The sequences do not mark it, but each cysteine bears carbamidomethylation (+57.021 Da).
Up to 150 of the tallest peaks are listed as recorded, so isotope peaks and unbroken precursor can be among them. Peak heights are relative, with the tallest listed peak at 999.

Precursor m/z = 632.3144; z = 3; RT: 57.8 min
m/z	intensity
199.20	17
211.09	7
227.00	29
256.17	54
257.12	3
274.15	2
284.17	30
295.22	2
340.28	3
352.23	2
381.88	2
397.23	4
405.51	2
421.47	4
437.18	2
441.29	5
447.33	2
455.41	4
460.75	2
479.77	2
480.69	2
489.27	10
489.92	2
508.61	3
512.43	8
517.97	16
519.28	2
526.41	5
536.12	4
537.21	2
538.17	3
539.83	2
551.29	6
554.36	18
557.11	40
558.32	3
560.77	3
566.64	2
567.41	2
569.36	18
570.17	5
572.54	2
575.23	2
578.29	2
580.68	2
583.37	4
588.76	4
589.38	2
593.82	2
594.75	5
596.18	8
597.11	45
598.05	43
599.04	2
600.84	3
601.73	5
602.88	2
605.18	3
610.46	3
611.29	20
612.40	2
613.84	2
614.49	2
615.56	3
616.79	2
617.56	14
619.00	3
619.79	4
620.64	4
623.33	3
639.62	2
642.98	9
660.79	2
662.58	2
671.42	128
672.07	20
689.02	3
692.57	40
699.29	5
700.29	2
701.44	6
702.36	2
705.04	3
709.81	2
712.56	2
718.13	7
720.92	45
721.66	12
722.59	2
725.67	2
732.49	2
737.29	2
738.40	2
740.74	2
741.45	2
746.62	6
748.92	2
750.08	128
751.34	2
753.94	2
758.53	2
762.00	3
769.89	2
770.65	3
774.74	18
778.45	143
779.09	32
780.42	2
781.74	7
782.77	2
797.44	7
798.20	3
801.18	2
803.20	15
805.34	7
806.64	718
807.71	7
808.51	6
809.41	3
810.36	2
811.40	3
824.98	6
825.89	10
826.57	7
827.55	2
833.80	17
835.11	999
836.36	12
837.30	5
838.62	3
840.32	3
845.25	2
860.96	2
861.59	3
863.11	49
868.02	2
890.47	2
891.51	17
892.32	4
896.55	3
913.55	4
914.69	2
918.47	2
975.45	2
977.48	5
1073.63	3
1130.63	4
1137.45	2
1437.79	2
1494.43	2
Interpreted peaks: none
Shortlist: unassigned

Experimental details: The material is from Homo sapiens. Protease used: trypsin. How were the spectra acquired? On LTQ Orbitrap, using CID. The fragment scans are low resolution (about ±0.5 m/z).